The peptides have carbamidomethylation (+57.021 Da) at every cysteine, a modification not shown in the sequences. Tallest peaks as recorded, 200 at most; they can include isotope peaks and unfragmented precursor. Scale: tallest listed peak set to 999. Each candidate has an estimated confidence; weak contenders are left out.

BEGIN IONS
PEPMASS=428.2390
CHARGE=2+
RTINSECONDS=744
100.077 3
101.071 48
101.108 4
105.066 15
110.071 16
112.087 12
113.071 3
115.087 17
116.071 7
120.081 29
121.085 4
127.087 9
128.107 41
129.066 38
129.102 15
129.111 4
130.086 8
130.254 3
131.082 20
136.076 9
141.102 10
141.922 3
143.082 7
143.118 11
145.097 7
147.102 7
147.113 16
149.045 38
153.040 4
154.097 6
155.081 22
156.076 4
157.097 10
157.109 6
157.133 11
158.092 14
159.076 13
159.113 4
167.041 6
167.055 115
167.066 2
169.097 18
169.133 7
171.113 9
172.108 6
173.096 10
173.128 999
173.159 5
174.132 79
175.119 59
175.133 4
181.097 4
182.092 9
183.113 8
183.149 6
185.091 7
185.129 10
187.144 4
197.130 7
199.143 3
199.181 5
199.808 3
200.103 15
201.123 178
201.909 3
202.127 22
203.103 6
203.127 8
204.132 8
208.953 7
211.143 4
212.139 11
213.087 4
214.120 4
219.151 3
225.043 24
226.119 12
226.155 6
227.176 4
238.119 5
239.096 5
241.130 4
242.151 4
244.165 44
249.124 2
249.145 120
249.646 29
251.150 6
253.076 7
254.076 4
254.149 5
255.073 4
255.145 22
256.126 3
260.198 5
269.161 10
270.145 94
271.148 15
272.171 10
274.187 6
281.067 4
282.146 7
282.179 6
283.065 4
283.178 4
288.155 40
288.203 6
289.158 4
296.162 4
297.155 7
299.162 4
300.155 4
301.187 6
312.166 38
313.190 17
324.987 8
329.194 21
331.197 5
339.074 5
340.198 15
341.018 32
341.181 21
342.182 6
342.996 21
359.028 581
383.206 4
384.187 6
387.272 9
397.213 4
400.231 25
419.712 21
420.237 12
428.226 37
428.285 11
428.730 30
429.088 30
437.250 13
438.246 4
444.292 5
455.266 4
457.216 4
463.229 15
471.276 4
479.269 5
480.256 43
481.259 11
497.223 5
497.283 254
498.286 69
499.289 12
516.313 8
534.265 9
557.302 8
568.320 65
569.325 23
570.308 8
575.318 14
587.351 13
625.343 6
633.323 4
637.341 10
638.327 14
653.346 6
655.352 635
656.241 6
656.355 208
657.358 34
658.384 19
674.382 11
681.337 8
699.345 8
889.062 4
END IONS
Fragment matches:
y1 175.119
y2 272.171
y3 329.194
y4 400.231
y5 497.283
y5²⁺ 249.145
y6 568.320
y7 655.352
b2 201.123
b3 288.155
y1-H2O 157.109
y1-NH3 158.092
y2-NH3 255.145
y3-NH3 312.166
y4-NH3 383.206
y5-NH3 480.256
y7-H2O 637.341
y7-NH3 638.327
b2-H2O 183.113
b3-H2O 270.145
b4-H2O 341.181
a2 173.128
internal AG-CO 101.071
internal GP-CO 127.087
internal AG 129.066
internal SA-CO 131.082
internal AP-CO 141.102
internal GP 155.081
internal SA 159.076
internal AP 169.097
internal PAG 226.119
internal APAG 297.155
Imm-R-NH3 112.087
a2 iso1 174.132
a2 iso2 175.133
b2 iso1 202.127
y5²⁺ iso1 249.646
b3-H2O iso1 271.148
b3 iso1 289.158
b4-H2O iso1 342.182
y5-NH3 iso1 481.259
y5 iso1 498.286
y5 iso2 499.289
y6 iso1 569.325
y7 iso1 656.355
y7 iso2 657.358
Possible identities:
  SISAPAGPR - 99%
Formula: C36H62N12O12
Precursor error: +2.8 ppm
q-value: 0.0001
From protein: Flagellar associated protein (CHLRE_03g145387v5, A0A2K3DV98)
Precursor neutral mass: 854.463 Da
Order taken from the database: S1-I2

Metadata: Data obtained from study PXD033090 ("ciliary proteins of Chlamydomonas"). Sampled organism(s): Chlamydomonas reinhardtii. The sample: strain: 21gr (CC-1690, mt+); genotype: wild type; material: cilia. Peptides were generated by digestion with trypsin. Acquisition: HCD on Q Exactive HF.